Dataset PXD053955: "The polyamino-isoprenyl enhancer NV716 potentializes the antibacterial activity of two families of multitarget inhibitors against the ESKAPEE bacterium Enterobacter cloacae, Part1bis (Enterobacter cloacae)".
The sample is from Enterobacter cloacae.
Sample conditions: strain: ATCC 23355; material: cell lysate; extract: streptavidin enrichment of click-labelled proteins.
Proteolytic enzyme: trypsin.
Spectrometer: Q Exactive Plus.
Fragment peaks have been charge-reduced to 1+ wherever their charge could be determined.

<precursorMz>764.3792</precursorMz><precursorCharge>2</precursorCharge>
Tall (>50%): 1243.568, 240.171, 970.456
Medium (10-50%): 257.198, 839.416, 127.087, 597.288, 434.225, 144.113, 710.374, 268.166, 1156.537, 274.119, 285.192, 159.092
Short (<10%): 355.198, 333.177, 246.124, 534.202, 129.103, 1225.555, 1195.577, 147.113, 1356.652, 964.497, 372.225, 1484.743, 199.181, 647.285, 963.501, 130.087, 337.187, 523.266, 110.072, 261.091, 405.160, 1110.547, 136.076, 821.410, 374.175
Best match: K[Carbamyl]ISWMEIYTGEK
Confidence: 0.90
Other possibilities: nothing close
Stretches of unproven order: G10-E11
Peak identities:
- 129.103: y1-H2O
- 130.087: y1-NH3
- 136.076: immonium Y
- 144.113: a1
- 147.113: y1
- 159.092: immonium W
- 246.124: internal SW-CO
- 257.198: a2
- 261.091: internal ME
- 268.166: b2-NH3
- 274.119: internal SW
- 285.192: b2
- 333.177: y3
- 355.198: b3-NH3
- 372.225: b3
- 374.175: internal MEI
- 405.160: internal SWM
- 434.225: y4
- 534.202: internal SWME
- 597.288: y5
- 710.374: y6
- 821.410: y7-H2O
- 839.416: y7
- 970.456: y8
- 1156.537: y9
- 1195.577: b9
- 1225.555: y10-H2O
- 1243.568: y10
- 1356.652: y11